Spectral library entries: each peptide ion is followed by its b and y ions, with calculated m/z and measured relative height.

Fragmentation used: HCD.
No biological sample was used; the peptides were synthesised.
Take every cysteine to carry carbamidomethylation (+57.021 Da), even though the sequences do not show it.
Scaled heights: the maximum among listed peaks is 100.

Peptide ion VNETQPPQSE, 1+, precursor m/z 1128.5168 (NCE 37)
148.06	3	y1+
214.12	8	b2+
235.09	2	y2+
343.16	4	b3+
363.15	5	y3+
444.21	1	b4+
460.20	40	y4+
557.26	100	y5+

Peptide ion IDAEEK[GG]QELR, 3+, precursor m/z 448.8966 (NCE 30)
175.12	38	y1+
229.12	40	b2+
288.20	58	y2+
300.16	7	b3+
394.22	12	y5++
417.25	56	y3+
429.20	4	b4+
458.75	11	y6++
523.27	12	y7++
545.30	100	y4+
558.79	27	y8++
616.30	28	y9++
787.44	48	y5+
916.48	57	y6+
1045.53	17	y7+

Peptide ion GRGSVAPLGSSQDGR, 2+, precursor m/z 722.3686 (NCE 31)
232.14	100	y2+
528.29	10	b6+
916.45	20	y9+
1212.60	80	b13+

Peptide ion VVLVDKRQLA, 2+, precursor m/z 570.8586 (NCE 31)
199.14	55	b2+
203.14	4	y2+
308.20	3	y5++
312.23	26	b3+
365.71	5	y6++
411.30	4	b4+
415.25	12	y7++
469.79	4	b8++
471.79	100	y8++
487.30	6	y4+
521.32	33	y9++
526.33	11	b9++
615.39	32	y5+
730.42	36	y6+
829.49	39	y7+
942.57	63	y8+

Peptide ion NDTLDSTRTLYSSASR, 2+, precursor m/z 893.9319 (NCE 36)
175.12	27	y1+
230.08	25	b2+
262.15	4	y2+
331.12	13	b3+
333.19	2	y3+
420.22	4	y4+
507.25	10	y5+
520.78	3	y9++
571.30	4	y10++
614.82	89	y11++
670.32	16	y6+
672.33	8	y12++
779.40	100	y14++
783.40	13	y7+
884.45	18	y8+
1280.61	3	b11+

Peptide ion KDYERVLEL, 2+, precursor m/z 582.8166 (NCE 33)
132.10	14	y1+
244.13	12	b2+
261.14	4	y2+
346.67	7	b5++
396.21	5	b6++
407.19	3	b3+
452.75	15	b7++
517.27	27	b8++
536.24	1	b4+
629.40	12	y5+
692.34	6	b5+
758.44	14	y6+
791.40	8	b6+
904.49	12	b7+
921.50	59	y7+
1033.53	9	b8+
1036.53	100	y8+

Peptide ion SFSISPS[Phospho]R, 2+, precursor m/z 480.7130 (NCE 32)
175.12	100	y1+
235.11	49	b2+
322.14	19	b3+
342.12	7	y2+
526.20	15	y4+
726.32	31	y6+

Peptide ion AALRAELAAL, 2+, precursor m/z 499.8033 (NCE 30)
132.10	47	y1+
143.08	7	b2+
203.14	43	y2+
256.17	2	b3+
274.18	2	y3+
306.68	3	b6++
363.22	11	b7++
398.74	10	b8++
412.27	3	b4+
434.26	1	b9++
483.30	2	b5+
612.35	20	b6+
725.43	41	b7+
743.44	1	y7+
796.47	100	b8+
856.53	2	y8+
867.50	61	b9+